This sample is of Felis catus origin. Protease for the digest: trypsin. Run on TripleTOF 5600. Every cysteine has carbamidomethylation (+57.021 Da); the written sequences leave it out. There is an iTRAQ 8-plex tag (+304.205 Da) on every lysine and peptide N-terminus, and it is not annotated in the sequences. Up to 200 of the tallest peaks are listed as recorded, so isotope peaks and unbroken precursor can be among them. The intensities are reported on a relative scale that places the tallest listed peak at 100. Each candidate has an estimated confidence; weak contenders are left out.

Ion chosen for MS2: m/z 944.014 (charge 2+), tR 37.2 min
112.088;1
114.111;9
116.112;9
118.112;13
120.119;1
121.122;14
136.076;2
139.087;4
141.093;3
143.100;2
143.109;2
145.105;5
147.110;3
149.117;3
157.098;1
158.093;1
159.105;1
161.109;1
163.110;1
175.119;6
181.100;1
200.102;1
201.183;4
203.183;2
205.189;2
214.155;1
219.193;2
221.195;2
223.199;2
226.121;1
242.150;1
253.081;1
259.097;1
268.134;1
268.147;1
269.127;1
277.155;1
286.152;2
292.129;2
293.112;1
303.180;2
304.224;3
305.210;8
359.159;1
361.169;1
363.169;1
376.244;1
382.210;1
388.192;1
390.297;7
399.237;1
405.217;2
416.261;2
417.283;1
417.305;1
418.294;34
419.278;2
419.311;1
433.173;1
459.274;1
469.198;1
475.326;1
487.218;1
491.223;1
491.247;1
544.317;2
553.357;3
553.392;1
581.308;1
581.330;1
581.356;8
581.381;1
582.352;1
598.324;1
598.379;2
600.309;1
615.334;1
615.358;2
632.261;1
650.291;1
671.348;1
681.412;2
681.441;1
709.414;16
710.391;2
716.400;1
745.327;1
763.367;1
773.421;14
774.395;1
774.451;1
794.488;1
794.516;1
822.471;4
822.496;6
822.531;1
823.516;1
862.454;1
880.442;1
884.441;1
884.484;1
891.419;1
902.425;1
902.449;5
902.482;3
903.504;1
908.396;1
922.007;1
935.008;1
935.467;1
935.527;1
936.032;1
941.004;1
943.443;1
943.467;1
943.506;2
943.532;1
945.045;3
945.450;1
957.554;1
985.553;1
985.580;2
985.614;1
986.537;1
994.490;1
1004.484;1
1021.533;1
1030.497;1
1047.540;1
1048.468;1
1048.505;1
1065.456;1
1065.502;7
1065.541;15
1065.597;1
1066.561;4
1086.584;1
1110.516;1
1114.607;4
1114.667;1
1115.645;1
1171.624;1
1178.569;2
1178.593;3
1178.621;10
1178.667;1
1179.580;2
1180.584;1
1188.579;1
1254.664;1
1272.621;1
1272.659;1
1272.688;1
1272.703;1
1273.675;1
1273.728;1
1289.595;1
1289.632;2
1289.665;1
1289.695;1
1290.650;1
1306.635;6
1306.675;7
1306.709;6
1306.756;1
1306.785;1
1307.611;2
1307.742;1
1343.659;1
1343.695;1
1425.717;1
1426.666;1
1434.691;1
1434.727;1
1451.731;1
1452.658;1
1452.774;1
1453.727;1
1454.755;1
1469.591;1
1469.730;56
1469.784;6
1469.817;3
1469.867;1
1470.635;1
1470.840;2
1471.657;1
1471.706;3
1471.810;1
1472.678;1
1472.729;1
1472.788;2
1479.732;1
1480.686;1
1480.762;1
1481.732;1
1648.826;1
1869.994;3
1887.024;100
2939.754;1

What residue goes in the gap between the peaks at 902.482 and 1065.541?
Peak-to-peak difference 163.059; matches tyrosine (Y), residue mass 163.063.

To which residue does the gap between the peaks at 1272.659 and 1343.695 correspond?
Subtraction gives 71.036, which matches the residue mass of alanine (A) (71.037).

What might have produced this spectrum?
  IYQIYEGTAQIQR, probability 99%

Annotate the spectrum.
112.09 Imm-R-NH3; 114.11 reporter ion; 116.11 reporter ion; 118.11 reporter ion; 120.12 reporter ion; 121.12 reporter ion; 136.08 Imm-Y; 158.09 y1-NH3+; 175.12 y1+; 200.10 AQ internal; 214.16 QI-CO internal; 242.15 QI internal; 277.16 IY internal; 286.15 y2-NH3+; 292.13 YQ internal; 293.11 YE internal; 303.18 y2+; 305.21 tag ion; 390.30 a1+; 399.24 y3-NH3+; 416.26 y3+; 418.29 b1+; 544.32 y4+; 553.36 a2+; 581.36 b2+; 598.32 y5-NH3+; 615.36 y5+; 681.41 a3+; 709.41 b3+; 716.40 y6+; 773.42 y7+; 822.50 b4+; 884.44 y8-H2O+; 902.48 y8+; 935.01 parent-H2O++; 985.55 b5+; 1048.51 y9-NH3+; 1065.54 y9+; 1114.61 b6+; 1171.62 b7+; 1178.62 y10+; 1254.66 b8-H2O+; 1272.66 b8+; 1289.63 y11-NH3+; 1306.68 y11+; 1343.70 b9+; 1451.73 y12-H2O+; 1453.73 b10-H2O+; 1454.76 b10-NH3+; 1469.73 y12+; 1887.02 parent+

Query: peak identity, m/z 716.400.
For m/z 716.400, the assignment is y6+: the last 6 residues (TAQIQR), charge 1+.

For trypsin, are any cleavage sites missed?
No missed cleavages.

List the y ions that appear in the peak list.
y1, y2, y3, y4, y5, y6, y7, y8, y9, y10, y11 and y12.

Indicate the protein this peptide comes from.
Medium-chain specific acyl-CoA dehydrogenase, mitochondrial (ALDH1A3, A0ABI7Y1A1), residues 456 to 468.